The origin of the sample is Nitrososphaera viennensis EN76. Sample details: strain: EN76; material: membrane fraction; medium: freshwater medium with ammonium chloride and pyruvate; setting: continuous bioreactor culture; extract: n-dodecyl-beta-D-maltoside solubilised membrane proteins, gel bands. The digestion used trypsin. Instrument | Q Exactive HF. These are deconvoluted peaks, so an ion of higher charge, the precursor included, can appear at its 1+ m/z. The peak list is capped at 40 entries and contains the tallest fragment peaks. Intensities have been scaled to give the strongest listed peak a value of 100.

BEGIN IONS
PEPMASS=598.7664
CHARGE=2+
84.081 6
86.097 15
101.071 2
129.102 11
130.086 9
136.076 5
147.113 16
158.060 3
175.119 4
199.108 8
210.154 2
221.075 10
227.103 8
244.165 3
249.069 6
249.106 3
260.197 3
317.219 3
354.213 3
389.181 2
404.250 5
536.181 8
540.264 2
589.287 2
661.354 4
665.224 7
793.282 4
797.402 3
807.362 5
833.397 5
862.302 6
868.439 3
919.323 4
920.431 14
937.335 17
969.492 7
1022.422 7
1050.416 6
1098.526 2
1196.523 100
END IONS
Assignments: -
Match: no confident match
Precursor neutral mass: 1195.518 Da